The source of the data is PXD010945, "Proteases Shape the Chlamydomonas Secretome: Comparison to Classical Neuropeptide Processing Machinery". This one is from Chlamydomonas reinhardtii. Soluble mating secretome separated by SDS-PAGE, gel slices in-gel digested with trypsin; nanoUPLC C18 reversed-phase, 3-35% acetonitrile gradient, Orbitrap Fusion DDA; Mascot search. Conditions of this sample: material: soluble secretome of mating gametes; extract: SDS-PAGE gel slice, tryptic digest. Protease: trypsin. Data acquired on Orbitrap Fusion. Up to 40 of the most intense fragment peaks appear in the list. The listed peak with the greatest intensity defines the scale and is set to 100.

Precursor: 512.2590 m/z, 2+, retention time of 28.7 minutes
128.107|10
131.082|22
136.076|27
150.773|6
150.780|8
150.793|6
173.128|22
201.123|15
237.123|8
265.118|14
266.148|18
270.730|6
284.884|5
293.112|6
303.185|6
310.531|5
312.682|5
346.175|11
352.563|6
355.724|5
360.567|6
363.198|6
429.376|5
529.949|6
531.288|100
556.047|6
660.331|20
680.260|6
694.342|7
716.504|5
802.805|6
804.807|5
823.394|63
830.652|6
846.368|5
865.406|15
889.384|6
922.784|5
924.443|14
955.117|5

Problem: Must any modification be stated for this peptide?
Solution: No, none to report.

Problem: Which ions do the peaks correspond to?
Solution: [(363.198, "y3 +TSR"), (531.288, "y5 +PA"), (266.148, "y5(2+)"), (660.331, "y6 +E"), (823.394, "y7 +Y"), (924.443, "y8 +T"), (201.123, "b2 +VT"), (346.175, "b3-H2O"), (173.128, "a2"), (237.123, "int TY-CO"), (265.118, "int TY"), (293.112, "int YE"), (136.076, "Imm-Y")]

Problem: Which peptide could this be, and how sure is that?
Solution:
1. VTYEPATSR - almost certain

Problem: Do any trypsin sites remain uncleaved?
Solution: Missed sites: 0.

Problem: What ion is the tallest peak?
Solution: That peak, m/z 531.288, is y5: the last 5 residues (PATSR), charge 1+.

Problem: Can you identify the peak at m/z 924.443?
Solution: m/z 924.443 is due to y8, that is, the last 8 residues (TYEPATSR), charge 1+.

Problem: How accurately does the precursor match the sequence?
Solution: By calculation the m/z is 512.2589, which means an error of +0.2 ppm.